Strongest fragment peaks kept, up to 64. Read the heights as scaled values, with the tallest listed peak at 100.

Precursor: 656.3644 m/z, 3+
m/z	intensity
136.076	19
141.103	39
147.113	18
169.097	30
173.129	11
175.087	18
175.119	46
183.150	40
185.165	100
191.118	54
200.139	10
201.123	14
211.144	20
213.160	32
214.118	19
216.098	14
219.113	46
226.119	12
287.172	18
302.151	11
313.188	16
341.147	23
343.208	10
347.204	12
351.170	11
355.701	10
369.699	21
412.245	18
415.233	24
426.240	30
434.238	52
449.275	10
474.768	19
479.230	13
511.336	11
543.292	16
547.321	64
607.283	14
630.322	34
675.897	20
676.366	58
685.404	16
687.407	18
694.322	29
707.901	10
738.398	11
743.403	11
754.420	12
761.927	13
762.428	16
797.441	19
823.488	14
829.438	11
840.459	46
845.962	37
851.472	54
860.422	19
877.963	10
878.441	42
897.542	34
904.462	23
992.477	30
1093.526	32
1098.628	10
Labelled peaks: y1 +K 147.113 | y3 +GM[+15.9949] 351.170 | y5 +GA 479.230 | y7 +GA 607.283 | y8 +S 694.322 | y10 +PL 904.462 | y14(2+) 707.901 | y17(2+) +AGD 829.438 | y18(2+) +P 877.963 | b2 +VL 213.160 | y3-64 287.172 | y5-64 415.233 | y7-64 543.292 | y8-64 630.322 | y9-64 743.403 | y10-64 840.459 | y14-64(2+) 675.897 | y17-64(2+) 797.441 | y18-64(2+) 845.962 | a2 185.165
First choice: VLPAGDQRLLPLSGAGAGM[+15.9949]K (prob. 0.90)
Modified residues: oxidation on M19
Formula: C85H147N25O26S
Mass error: +2.2 ppm
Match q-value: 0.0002
Organism: Nitrospira moscoviensis

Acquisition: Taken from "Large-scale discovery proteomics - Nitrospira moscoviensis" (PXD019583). Organism(s): Nitrospira moscoviensis. Recorded for this sample: strain: M-1; genome: NZ_CP011801.1; material: cells; medium: NOB mineral salts medium with nitrite; setting: membrane bioreactor, steady state; extract: membrane protein fraction (DDM solubilised). Digestion of the proteins employed trypsin. Acquisition was done on Q Exactive.